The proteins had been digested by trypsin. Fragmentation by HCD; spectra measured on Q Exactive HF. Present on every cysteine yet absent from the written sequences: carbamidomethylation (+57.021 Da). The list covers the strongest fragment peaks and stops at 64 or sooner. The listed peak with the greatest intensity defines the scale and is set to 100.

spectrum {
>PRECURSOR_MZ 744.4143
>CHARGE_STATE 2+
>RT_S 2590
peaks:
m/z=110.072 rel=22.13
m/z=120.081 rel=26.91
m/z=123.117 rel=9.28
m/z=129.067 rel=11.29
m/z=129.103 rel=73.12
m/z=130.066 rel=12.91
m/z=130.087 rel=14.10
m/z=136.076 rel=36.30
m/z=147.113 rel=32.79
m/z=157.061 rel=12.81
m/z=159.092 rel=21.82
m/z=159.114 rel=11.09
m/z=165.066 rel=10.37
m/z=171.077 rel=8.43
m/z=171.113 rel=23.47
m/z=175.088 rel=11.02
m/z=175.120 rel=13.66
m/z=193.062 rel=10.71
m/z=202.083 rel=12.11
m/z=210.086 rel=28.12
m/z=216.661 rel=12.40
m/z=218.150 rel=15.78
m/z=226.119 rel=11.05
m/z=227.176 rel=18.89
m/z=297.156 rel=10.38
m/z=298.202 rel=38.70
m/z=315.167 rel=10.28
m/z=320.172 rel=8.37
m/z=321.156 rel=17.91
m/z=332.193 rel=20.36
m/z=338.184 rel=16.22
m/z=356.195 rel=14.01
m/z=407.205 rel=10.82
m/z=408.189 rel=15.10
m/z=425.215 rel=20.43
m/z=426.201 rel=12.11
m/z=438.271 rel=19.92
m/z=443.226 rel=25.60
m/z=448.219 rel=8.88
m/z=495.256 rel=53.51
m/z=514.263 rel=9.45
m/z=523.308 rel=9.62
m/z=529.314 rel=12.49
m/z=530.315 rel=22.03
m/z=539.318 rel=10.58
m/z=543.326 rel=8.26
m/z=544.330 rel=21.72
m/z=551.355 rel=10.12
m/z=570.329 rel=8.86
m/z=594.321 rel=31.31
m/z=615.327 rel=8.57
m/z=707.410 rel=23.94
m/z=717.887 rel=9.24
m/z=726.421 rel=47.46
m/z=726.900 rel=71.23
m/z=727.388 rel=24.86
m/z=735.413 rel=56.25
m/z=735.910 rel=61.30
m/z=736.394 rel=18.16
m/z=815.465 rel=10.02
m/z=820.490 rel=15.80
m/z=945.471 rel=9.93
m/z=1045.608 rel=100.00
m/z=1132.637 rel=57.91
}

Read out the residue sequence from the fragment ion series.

The neutral mass is 1486.814 Da for the 2+ precursor at m/z 744.4143.

y-ion ladder, read starting at the C-terminus, from H2O plus a proton (19.018):
y1 147.113: +128.095 = K
y2 218.150: +71.037 = A
y3 332.193: +114.043 = N
y4 495.256: +163.063 = Y
y5 594.321: +99.065 = V
y6 707.410: +113.089 = L/I
y7 820.490: +113.080 = L/I
y9 1045.608: +225.118 = perhaps P + Q (order unknown)
y10 1132.637: +87.029 = S
What is left from the last y ion to MH+: 355.18 = a stretch that the mass alone does not identify

Start at 1.007 (a proton) and follow the b series from the N-terminus:
b1 171.077: +170.070 = Q with the terminal +42.01
b3 356.195: +185.118 = perhaps G + K (order unknown)
b4 443.226: +87.031 = S

What the steps support is (+42.01)-Q<gap 185.118>S<gap 225.118>LLVYNAK; they leave the rest open. Read L as L or I.

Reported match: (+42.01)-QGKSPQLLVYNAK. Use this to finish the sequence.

185.118 = GK (calculated 185.116)
225.118 = PQ (calculated 225.111)
The whole peptide comes to 1486.814 Da, against 1486.814 measured.

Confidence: highly likely, 85%
Matched peaks:
| m/z | ion |
|---|---|
| 147.113 | y1+ |
| 218.150 | y2+ |
| 332.193 | y3+ |
| 495.256 | y4+ |
| 594.321 | y5+ |
| 707.410 | y6+ |
| 820.490 | y7+ |
| 1045.608 | y9+ |
| 523.308 | y9++ |
| 1132.637 | y10+ |
| 171.077 | b1+ |
| 356.195 | b3+ |
| 443.226 | b4+ |
| 129.103 | y1-H2O+ |
| 130.087 | y1-NH3+ |
| 315.167 | y3-NH3+ |
| 210.086 | b2-H2O+ |
| 338.184 | b3-H2O+ |
| 425.215 | b4-H2O+ |
| 426.201 | b4-NH3+ |
| 735.413 | precursor-H2O++ |
| 735.910 | precursor-NH3++ |
| 226.119 | int. PQ |
| 227.176 | int. LL |
| 448.219 | int. VYNA |
| 551.355 | int. PQLLV |
| 136.076 | imm. Y |